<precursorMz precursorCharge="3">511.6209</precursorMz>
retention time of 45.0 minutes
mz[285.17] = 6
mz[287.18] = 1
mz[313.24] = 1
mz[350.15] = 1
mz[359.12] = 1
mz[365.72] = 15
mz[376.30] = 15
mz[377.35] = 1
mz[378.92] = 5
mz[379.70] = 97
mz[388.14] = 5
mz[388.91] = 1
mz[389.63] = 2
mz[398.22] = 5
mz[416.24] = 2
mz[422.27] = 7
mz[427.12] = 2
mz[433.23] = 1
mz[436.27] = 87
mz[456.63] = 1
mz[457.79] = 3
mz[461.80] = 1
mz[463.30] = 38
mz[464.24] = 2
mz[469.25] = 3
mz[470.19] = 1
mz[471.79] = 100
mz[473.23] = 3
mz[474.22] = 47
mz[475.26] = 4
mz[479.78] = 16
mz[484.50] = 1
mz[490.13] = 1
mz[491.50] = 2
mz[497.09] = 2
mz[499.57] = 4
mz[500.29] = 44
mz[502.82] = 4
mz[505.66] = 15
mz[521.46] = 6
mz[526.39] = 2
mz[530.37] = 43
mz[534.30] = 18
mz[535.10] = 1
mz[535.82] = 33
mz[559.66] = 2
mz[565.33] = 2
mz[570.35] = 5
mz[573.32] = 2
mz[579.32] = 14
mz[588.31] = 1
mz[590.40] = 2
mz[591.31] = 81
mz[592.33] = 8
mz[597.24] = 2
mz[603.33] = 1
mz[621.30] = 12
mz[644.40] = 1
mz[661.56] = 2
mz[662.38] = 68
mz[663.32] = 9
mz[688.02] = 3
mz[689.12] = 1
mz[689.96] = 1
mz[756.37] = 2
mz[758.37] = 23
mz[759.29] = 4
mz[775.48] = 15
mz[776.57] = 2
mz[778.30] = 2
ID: [+229.1629]-EDFHLAGASK[+229.1629] - confident, 99%
Theoretical neutral mass: 1531.8400 Da
Error: +0.5 ppm
Backbone bonds with an ion: 8 of 9
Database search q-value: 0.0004
From protein: Outer kinetochore KNL1 complex subunit KNL1 (KNL1, Q8NG31)
Taxon: Homo sapiens
Neutral mass: 1531.841 Da
Stretches of unproven order: E1-D2
Ion assignments: b6^2 (471.79) | b4^2 (379.70) | b5^2 (436.27) | y4 (591.31) | y5 (662.38) | b2 (474.22) | b7^2 (500.29) | y8^2 (530.37) | y2 (463.30) | b8^2 (535.82) | b4 (758.37) | y3 (534.30) | p-18^3 (505.66) | y1 (376.30) | y6 (775.48) | b3 (621.30) | y5 13C (663.32) | y4 13C (592.33) | y6^2 (388.14) | b2 13C (475.26) | b4 13C (759.29) | y2 13C (464.24) | y4-18 (573.32) | y6 13C (776.57) | y1 13C (377.35)

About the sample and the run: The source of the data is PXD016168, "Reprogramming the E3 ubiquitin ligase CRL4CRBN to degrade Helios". Taxon: Homo sapiens. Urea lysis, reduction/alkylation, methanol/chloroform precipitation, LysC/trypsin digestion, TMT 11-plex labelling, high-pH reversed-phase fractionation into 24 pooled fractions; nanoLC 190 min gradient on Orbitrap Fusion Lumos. Conditions of this sample: run type: fraction series; strain: Jurkat; material: cells; health: T-cell acute lymphoblastic leukemia cell line; time: 4 hours; tmt channels: vehicle (DMSO) x3, ALV1 1 µM, ALV2 1 µM; fraction: 2. Protease: trypsin. MS instrument: Orbitrap Fusion Lumos | fragmentation: CID. Expect fragment mass errors of up to 0.5 m/z.